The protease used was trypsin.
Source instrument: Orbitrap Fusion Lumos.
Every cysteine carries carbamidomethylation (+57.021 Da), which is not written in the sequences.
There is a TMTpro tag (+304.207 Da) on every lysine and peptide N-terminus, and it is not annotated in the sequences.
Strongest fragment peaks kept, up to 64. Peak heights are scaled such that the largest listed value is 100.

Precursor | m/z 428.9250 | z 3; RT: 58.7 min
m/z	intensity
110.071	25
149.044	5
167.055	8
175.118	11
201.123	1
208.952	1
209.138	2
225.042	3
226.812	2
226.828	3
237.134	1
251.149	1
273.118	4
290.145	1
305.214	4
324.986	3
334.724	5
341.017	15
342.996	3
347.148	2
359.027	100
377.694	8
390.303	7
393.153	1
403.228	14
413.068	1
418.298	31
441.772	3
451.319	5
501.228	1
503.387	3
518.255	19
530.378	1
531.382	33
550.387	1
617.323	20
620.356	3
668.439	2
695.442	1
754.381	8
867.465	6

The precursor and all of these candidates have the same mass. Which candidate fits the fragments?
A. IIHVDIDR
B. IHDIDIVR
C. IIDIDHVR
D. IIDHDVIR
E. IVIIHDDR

Answer: A
The b and y ions that match come to 13 for A, 3 for B, 6 for C, 6 for D and 4 for E.

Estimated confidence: near certain
Ion assignments: 531.382 (b2), 418.298 (b1), 110.071 (H immonium), 617.323 (y5), 518.255 (y4), 403.228 (y3), 175.118 (y1), 754.381 (y6), 377.694 (y6(2+)), 390.303 (a1), 867.465 (y7), 334.724 (b3(2+)), 273.118 (y2-17), 305.214 (cleaved tag), 441.772 (b5(2+)), 503.387 (a2), 209.138 (internal HV-28), 668.439 (b3), 251.149 (internal IH), 237.134 (internal HV), 290.145 (y2), 501.228 (y4-17)